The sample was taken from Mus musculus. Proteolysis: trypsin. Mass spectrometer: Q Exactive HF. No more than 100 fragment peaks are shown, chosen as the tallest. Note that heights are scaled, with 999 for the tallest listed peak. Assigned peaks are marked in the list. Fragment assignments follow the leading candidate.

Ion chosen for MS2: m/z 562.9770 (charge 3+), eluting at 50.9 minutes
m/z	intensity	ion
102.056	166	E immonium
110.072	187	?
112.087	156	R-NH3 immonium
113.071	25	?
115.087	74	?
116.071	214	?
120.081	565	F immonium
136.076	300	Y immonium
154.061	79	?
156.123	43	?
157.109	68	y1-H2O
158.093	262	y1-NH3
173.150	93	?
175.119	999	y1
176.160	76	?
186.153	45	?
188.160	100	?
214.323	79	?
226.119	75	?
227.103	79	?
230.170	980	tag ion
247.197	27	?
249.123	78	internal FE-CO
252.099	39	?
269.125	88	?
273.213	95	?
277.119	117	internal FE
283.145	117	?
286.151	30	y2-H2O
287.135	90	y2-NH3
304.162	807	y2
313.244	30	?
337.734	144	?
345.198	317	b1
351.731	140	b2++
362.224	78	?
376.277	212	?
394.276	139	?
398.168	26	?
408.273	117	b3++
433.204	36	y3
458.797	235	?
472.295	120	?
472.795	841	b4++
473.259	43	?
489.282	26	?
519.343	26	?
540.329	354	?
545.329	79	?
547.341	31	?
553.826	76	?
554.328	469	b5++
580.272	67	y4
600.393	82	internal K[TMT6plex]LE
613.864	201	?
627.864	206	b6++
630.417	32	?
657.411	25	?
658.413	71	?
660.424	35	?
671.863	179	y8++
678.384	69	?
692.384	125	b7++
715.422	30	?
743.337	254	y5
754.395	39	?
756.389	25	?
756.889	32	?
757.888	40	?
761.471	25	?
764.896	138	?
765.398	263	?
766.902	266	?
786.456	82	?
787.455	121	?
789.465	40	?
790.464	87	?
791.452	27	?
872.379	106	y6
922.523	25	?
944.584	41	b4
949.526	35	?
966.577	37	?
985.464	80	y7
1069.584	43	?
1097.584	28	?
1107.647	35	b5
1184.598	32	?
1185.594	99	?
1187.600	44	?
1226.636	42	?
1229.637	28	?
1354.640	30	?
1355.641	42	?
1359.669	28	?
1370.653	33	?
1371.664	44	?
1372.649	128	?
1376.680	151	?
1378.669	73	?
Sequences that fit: {"[TMT6plex]-DK[TMT6plex]LEYFEER": "very high, 99%"}
PTMs: a TMT 6/10/11-plex tag on the N-terminus and a TMT 6/10/11-plex tag on K2 | Elemental formula: C71[13C]8H121N15[15N]2O23 | Theoretical neutral mass: 1685.9030 Da | Share of listed intensity explained: 57% | Neutral mass: 1685.909 Da | Order taken from the database: none